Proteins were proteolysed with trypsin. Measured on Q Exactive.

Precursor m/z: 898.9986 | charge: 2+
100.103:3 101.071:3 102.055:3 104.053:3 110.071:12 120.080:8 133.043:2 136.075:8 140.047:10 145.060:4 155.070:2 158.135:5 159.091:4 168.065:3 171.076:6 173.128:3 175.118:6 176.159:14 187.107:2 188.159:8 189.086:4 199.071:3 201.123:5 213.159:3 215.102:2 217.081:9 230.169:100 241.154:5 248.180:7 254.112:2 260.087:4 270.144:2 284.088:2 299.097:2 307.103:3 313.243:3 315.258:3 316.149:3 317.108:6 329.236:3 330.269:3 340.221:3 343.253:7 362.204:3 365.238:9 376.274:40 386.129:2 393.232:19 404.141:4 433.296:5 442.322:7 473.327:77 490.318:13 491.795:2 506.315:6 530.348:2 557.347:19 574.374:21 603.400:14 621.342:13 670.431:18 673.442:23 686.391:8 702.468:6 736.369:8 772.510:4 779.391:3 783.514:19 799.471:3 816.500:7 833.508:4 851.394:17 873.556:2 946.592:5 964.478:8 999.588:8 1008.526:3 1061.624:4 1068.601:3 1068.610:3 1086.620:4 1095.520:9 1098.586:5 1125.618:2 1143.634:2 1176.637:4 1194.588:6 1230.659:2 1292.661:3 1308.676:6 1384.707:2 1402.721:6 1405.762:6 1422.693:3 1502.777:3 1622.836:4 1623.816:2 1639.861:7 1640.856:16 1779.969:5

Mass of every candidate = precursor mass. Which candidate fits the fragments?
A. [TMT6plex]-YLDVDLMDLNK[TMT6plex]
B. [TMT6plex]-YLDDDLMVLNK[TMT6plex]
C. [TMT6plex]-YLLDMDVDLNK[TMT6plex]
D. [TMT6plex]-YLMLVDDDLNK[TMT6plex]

Best fit: B
Matched fragment ions of the b and y series: 8 for A, 16 for B, 6 for C and 6 for D.

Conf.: high, 99%
Annotation:
  376.274 y1
  490.318 y2
  603.400 y3
  702.468 y4
  833.508 y5
  946.592 y6
  1061.624 y7
  1176.637 y8
  393.232 b1
  506.315 b2
  621.342 b3
  736.369 b4
  851.394 b5
  964.478 b6
  1095.520 b7
  1194.588 b8
  365.238 a1
  104.053 imm M
  136.075 imm Y
  230.169 cleaved tag